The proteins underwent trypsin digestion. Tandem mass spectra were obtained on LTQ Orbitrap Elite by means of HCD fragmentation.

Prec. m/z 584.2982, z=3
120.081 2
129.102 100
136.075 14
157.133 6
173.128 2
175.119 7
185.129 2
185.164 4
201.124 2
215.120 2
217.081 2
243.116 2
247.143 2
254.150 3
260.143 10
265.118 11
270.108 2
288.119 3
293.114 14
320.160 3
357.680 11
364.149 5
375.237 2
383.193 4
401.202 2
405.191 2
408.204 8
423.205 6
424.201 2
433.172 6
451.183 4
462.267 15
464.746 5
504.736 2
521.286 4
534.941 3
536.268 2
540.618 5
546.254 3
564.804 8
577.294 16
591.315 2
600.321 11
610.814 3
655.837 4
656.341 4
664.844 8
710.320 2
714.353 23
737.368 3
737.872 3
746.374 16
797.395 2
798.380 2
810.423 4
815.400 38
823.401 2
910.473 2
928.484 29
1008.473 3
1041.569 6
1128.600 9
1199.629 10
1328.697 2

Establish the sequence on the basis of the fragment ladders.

The precursor, m/z 584.2982 with charge state 3+, has neutral mass 1749.873 Da.

y series, C-terminal end first, starting from the mass of water plus a proton (19.018):
y1 175.119: +156.101 = R
y3 375.237: +200.118 = tentatively L/I + S, or T + V, order unknown
y4 462.267: +87.030 = S
y5 577.294: +115.027 = D
y6 714.353: +137.059 = H
y7 815.400: +101.047 = T
y8 928.484: +113.084 = L/I
y9 1041.569: +113.085 = L/I
y10 1128.600: +87.031 = S
y11 1199.629: +71.029 = A
How far from the last y ion to MH+? 551.25 = an unassigned stretch

For the b series, read from the N-terminus and start from a proton (1.007):
b2 260.143: +259.136 = tentatively K + M, order unknown
b3 423.205: +163.062 = Y
b? 710.320: +287.115 = tentatively T + W, order unknown
b? 823.401: +113.081 = L/I

Given the precursor mass, the b ion at 423.205 and the y ion at 1199.629 break bonds that are 129.05 apart: E

Reading, N- to C-terminus: (259.136 Da)YEASLLTHDS(200.118 Da)R (unresolved stretches are given as masses). Read L as L or I.

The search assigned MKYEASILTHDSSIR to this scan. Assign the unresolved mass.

MK accounts for the 259.136 gap (calc. 259.135).
SI accounts for the 200.118 gap (calc. 200.116).
The peptide's calculated mass is 1749.872 Da.

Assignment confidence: 99%
Fragment annotation:
* 136.075 = Imm-Y
* 173.128 = internal SI-CO
* 175.119 = y1
* 201.124 = internal SI
* 243.116 = b2-NH3
* 260.143 = b2
* 265.118 = internal YE-CO
* 270.108 = internal EAS-H2O
* 288.119 = internal EAS
* 293.114 = internal YE
* 357.680 = y6++
* 364.149 = internal YEA
* 375.237 = y3
* 401.202 = internal EASI
* 405.191 = b3-H2O
* 408.204 = y7++
* 423.205 = b3
* 451.183 = internal YEAS
* 462.267 = y4
* 464.746 = y8++
* 521.286 = y9++
* 540.618 = y14+++
* 564.804 = y10++
* 577.294 = y5
* 591.315 = y11-H2O++
* 600.321 = y11++
* 655.837 = y12-H2O++
* 656.341 = y12-H2O++ iso1
* 664.844 = y12++
* 710.320 = b6
* 714.353 = y6
* 737.368 = y13-H2O++
* 737.872 = y13-H2O++ iso1
* 746.374 = y13++
* 797.395 = y7-H2O
* 798.380 = y7-NH3
* 810.423 = y14++
* 815.400 = y7
* 823.401 = b7
* 910.473 = y8-H2O
* 928.484 = y8
* 1041.569 = y9
* 1128.600 = y10
* 1199.629 = y11